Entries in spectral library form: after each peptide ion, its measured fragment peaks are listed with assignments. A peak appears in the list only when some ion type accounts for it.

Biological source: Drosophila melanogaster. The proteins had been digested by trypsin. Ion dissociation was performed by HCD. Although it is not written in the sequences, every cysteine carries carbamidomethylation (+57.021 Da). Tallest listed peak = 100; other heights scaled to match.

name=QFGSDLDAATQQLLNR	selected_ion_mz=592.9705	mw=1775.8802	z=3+
n;Product m/z;I (%);assignment
1;101.0719;27;a1
2;120.0815;32;F immonium
3;175.1198;37;y1
4;187.0722;9;internal DA
5;199.1811;15;internal LL-CO
6;201.1242;10;internal DL-CO
7;212.1038;10;internal TQ-H2O
8;227.1762;10;internal LL
9;229.1191;11;internal DL
10;230.1142;30;internal TQ
11;242.0782;12;internal GSD-H2O
12;248.1406;15;a2
13;259.1086;25;b2-NH3
14;260.0887;11;internal GSD
15;272.1364;12;y2-NH3
16;276.1353;9;b2
17;289.1628;41;y2
18;316.1308;8;b3-NH3
19;358.1736;9;internal TQQ
20;402.2475;72;y3
21;403.1622;9;b4-NH3
22;515.3322;79;y4
23;517.2069;24;b5-H2O
24;518.1877;16;b5-NH3
25;535.2173;12;b5
26;626.3633;21;y5-NH3
27;630.2883;8;b6-H2O
28;643.3913;100;y5
29;648.3025;7;b6
30;745.3176;39;b7-H2O
31;754.4242;24;y6-NH3
32;763.3275;28;b7
33;771.4497;67;y6
34;816.3544;19;b8-H2O
35;834.3677;19;b8
36;854.4868;8;y7-H2O
37;855.4763;10;y7-NH3
38;872.4976;57;y7
39;887.3939;11;b9-H2O
40;925.5267;13;y8-H2O
41;943.5355;18;y8
42;996.5590;11;y9-H2O
$$$$
Assignment confidence: 99%

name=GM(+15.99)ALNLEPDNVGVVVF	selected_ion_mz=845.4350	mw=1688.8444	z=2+
n;Product m/z;I (%);assignment
1;102.0558;30;E immonium
2;120.0815;100;F immonium
3;166.0868;53;y1
4;205.0652;59;b2
5;212.1040;17;b3-CH4SO
6;256.1665;58;internal VGV
7;265.1554;100;y2
8;276.1026;91;b3
9;327.1311;46;internal PDN
10;361.1921;27;a4
11;389.1860;43;b4
12;426.2002;58;internal PDNV
13;483.2212;43;internal PDNVG
14;486.2036;22;b5-NH3
15;503.2283;23;b5
16;582.2911;61;internal PDNVGV
17;599.2901;35;b6-NH3
18;616.3133;58;b6
19;681.3580;73;b7-CH4SO
20;727.3489;19;b7-H2O
21;728.3325;47;b7-NH3
22;745.3561;69;b7
23;1071.4758;22;b10
24;1210.5446;41;b12-NH3
25;1227.5702;81;b12
26;1326.6422;31;b13
$$$$
Assignment confidence: 99%

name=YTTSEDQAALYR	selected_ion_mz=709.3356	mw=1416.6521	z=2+
n;Product m/z;I (%);assignment
1;101.0717;15;Q immonium
2;102.0558;4;E immonium
3;115.0873;4;internal AA-CO
4;136.0764;95;Y immonium
5;143.0824;9;internal AA
6;161.0927;9;internal TS-CO
7;171.0773;9;internal TS-H2O
8;175.1085;4;internal TT-CO
9;175.1195;25;y1
10;185.0929;8;internal TT-H2O
11;189.0879;11;internal TS
12;203.1032;5;internal TT
13;217.0831;4;internal SE
14;237.1244;66;a2
15;247.1088;38;b2-H2O
16;265.1193;31;b2
17;271.1412;5;internal QAA
18;321.1578;4;y2-NH3
19;338.1837;24;y2
20;348.1566;18;b3-H2O
21;433.1571;4;internal TSED
22;451.2685;25;y3
23;522.3055;35;y4
24;593.3436;37;y5
25;704.3787;9;y6-NH3
26;721.4026;45;y6
27;836.4304;69;y7
28;947.4615;5;y8-H2O
29;965.4725;40;y8
30;1034.4891;5;y9-H2O
31;1052.5050;71;y9
32;1135.5394;7;y10-H2O
33;1153.5536;100;y10
34;1254.6016;14;y11
$$$$
Assignment confidence: 99%

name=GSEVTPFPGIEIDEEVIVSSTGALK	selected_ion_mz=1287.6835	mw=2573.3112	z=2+
n;Product m/z;I (%);assignment
1;120.0814;40;F immonium
2;127.0508;17;b2-H2O
3;129.1029;24;y1-H2O
4;147.1136;19;y1
5;155.0820;17;internal PG
6;201.1238;41;internal VT
7;217.1349;32;internal PF-CO
8;243.1339;20;internal IE
9;245.1294;23;internal PF
10;256.0938;29;b3-H2O
11;268.1667;24;internal PGI
12;274.1038;52;b3
13;316.1514;18;internal SEV
14;345.1786;20;a4
15;346.1782;22;internal TPF
16;355.1628;19;b4-H2O
17;373.1730;33;b4
18;397.2089;38;internal PGIE
19;446.2266;29;a5
20;456.2110;34;b5-H2O
21;474.2212;62;b5
22;512.2858;21;internal PFPGI
23;553.2621;18;b6-H2O
24;576.3372;32;y6
25;663.3715;89;y7
26;700.3303;40;b7-H2O
27;718.3401;30;b7
28;762.4371;51;y8
29;875.5228;51;y9
30;929.0029;58;y18++
31;974.5948;27;y10
32;1103.6299;20;y11
33;1232.6730;24;y12
34;1347.6985;55;y13
35;1460.7881;31;y14
36;1589.8265;58;y15
37;1857.0017;100;y18
38;2101.1113;32;y20
$$$$
Assignment confidence: 90%